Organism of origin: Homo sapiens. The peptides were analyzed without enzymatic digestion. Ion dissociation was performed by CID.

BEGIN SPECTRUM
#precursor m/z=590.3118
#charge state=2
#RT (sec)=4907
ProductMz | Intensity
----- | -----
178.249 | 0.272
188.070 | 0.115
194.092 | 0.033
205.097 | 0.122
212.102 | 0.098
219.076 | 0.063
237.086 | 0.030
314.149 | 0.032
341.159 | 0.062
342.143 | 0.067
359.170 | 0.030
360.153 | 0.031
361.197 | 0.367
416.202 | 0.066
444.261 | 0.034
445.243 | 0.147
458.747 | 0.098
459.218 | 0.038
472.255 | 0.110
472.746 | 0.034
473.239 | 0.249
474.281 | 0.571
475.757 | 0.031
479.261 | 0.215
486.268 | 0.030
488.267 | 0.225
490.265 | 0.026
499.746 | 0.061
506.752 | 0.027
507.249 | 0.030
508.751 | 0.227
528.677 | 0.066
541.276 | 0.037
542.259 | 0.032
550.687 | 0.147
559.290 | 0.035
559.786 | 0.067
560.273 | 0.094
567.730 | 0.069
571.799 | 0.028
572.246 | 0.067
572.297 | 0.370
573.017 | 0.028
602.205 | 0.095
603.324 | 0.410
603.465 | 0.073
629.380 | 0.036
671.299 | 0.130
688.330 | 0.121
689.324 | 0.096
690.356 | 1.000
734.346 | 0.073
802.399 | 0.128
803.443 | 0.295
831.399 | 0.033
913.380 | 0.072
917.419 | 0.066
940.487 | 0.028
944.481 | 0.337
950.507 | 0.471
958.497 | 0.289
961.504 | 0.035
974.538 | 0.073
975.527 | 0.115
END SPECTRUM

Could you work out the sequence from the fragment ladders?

At charge 2+, a precursor m/z of 590.3118 gives a neutral mass of 1178.609 Da.

Starting from water plus a proton (19.018), the y series reads from the C-terminus:
y1 205.097: +186.079 = W
y2 361.197: +156.100 = R
y3 474.281: +113.084 = L/I
y4 603.324: +129.043 = E
y5 690.356: +87.032 = S
y6 803.443: +113.087 = L/I
y7 950.507: +147.064 = F
From the final y ion to the full peptide (MH+): 229.11 = a gap consistent with Q + T

b ladder, starting at 1.007 for a proton, read from the N-terminus:
b 490.265: +489.258 = a gap that this step does not resolve
b 975.527: +485.262 = a gap that this step does not resolve
Delta mass, final b ion to full peptide (MH+ minus water): 186.08 = W

The steps fix [229.11]FLSELRW, where a mass stands for residues that they leave open. L stands for leucine or isoleucine, which have the same mass.

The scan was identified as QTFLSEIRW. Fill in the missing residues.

229.11 Da is QT, whose residues add up to 229.106.
The whole peptide comes to 1178.608 Da, against 1178.609 measured.

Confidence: almost certain
Peak annotations:
205.097	y1
212.102	b2-H2O
359.170	b3-H2O
360.153	b3-NH3
361.197	y2
472.255	b4-H2O
473.239	b4-NH3
474.281	y3
475.757	y7^2
479.261	b8-H2O^2
486.268	SEIR internal
488.267	b8^2
490.265	b4
559.290	b5-H2O
560.273	b5-NH3
603.324	y4
688.330	b6-H2O
690.356	y5
802.399	b7-NH3
803.443	y6
950.507	y7
958.497	b8-NH3
975.527	b8